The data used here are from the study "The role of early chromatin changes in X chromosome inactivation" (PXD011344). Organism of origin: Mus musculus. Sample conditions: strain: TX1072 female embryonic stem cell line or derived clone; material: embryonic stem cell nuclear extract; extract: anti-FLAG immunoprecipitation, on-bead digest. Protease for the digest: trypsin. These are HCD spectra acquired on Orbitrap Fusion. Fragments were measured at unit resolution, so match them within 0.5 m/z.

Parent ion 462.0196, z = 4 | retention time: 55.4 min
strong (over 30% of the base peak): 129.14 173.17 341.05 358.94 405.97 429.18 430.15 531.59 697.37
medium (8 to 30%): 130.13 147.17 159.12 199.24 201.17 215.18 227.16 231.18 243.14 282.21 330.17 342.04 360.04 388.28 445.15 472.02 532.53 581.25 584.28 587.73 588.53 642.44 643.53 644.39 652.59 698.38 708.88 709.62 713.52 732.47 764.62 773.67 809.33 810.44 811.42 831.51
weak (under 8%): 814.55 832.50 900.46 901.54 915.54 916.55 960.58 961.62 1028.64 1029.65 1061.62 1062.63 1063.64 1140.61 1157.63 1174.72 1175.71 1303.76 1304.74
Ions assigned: 147.17: y1 +K, 388.28: y3 +LK, 732.47: y6 +KES, 831.51: y7 +V, 960.58: y8 +E, 1061.62: y9 +T, 531.59: y9²⁺, 1174.72: y10 +L, 587.73: y10²⁺, 1303.76: y11 +E, 652.59: y11²⁺, 708.88: y12²⁺ +L, 773.67: y13²⁺ +E, 429.18: b4, 215.18: b4²⁺, 129.14: y1-H2O, 814.55: y7-NH3, 472.02: y8-H2O²⁺, 764.62: y13-H2O²⁺, 282.21: b3-H2O, 159.12: a2, 430.15: b4 13C, 832.50: y7 13C, 961.62: y8 13C, 1062.63: y9 13C, 1175.71: y10 13C
Interpretation: VSLELELTEVKESLKK
Estimated confidence: 99%
Next best: none found
Explained intensity: 42%
Bonds covered: 10 of 15
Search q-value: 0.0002
Measured neutral mass: 1844.049 Da
Order not shown by the fragments: V1-L3, K11-S13, L14-K15